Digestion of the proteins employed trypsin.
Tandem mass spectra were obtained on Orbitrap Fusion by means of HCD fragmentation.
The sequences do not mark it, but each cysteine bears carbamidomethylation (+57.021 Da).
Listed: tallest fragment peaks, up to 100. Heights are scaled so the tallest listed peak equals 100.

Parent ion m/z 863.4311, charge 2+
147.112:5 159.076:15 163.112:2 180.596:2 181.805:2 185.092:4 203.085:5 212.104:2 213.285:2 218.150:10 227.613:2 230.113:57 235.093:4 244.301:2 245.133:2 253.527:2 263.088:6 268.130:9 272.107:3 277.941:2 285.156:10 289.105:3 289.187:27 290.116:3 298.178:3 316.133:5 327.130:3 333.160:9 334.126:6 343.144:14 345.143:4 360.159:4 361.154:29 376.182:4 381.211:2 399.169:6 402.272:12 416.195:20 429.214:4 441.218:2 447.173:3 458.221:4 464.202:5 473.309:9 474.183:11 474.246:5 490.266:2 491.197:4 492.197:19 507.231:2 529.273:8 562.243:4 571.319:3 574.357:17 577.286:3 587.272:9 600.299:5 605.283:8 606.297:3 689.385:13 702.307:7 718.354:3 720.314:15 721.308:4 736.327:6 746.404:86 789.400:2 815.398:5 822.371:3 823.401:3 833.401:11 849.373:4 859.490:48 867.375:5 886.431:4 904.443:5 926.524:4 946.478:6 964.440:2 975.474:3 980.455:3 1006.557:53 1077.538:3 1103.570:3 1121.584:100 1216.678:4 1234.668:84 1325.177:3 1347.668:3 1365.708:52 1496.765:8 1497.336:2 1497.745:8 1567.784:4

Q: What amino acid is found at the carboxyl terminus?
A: Residue: lysine (K).

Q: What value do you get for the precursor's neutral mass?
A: 1724.848 Da, where the mass equals 2 times (m/z − 1.00728).

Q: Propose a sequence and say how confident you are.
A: SAAMMLDFLGDTAIAAK
Confidence in the match: 99%
Runners-up: none close

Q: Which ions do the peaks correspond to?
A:
y1	147.11
b2	159.08
int AM	203.09
b3-H2O	212.10
y2	218.15
b3	230.11
int MM-CO	235.09
int ML	245.13
int MM	263.09
y3	289.19
a4	333.16
int AMM	334.13
b4-H2O	343.14
int GDTA	345.14
int MLD	360.16
b4	361.15
y4	402.27
a5	464.20
y5	473.31
b5-H2O	474.18
int MMLD	491.20
b5	492.20
int MLDF	507.23
y6	574.36
a6	577.29
b6-H2O	587.27
b6	605.28
y7	689.39
y8	746.40
y9	859.49
b8	867.38
b9	980.46
y10	1006.56
y11-H2O	1103.57
y11	1121.58
y12	1234.67
y13	1365.71
y15	1567.78

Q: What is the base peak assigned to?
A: Peak at m/z 1121.584, assigned y11: the last 11 residues (DFLGDTAIAAK), charge 1+.

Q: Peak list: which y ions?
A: y1, y2, y3, y4, y5, y6, y7, y8, y9, y10, y11, y12, y13 and y15.